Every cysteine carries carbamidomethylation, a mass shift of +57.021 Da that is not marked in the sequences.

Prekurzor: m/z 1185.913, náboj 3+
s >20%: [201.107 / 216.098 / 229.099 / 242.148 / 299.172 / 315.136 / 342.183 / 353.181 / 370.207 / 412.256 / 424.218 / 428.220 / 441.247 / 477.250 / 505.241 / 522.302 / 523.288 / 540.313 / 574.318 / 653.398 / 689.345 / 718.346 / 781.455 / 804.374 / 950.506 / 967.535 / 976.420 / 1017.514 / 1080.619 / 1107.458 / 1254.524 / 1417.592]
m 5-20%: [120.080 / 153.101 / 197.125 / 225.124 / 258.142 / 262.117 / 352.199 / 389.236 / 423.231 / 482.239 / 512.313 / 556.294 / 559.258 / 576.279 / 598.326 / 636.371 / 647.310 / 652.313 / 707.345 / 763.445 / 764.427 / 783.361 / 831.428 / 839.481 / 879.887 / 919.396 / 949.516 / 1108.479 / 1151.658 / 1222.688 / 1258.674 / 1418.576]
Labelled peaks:
120.080 → imm F
201.107 → int(PM-CO)
216.098 → int(SQ)
225.124 → b2-NH3
229.099 → int(PM)
242.148 → b2
258.142 → y2-H2O
262.117 → int(FN)
299.172 → int(QAV)
342.183 → int(PML)
352.199 → b3-H2O
353.181 → b3-NH3
370.207 → b3
389.236 → y3
412.256 → int(LQAV)
423.231 → b4-H2O
424.218 → b4-NH3
441.247 → b4
522.302 → b5-H2O
523.288 → b5-NH3
540.313 → b5
574.318 → y5
636.371 → b6-NH3
652.313 → int(PMLYF)
653.398 → b6
689.345 → y6
763.445 → b7-H2O
764.427 → b7-NH3
781.455 → b7
804.374 → y7
879.887 → y15²⁺
919.396 → y8
949.516 → b8-H2O
950.506 → b8-NH3
967.535 → b8
976.420 → y9
1080.619 → b9
1107.458 → y10
1151.658 → b10
1222.688 → b11
1254.524 → y11
1417.592 → y12
Hits:
1. QLQAVLQWIAASQFNVPMLYFMGDDDGQLEK [0.99]
Molecular formula: C161H243N39O48S2
Bond coverage: 20 of 30
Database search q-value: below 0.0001
Source protein: A-kinase anchoring protein 4 (AKAP4, A0A286ZWH7)
Position in protein: 782-812
Protein's organism: Sus scrofa

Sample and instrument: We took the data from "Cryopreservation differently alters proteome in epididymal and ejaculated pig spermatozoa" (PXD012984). Organism: Sus scrofa domesticus. Experimental condition: material: spermatozoa. Protein cleavage by trypsin. Instrument of acquisition: TripleTOF 5600.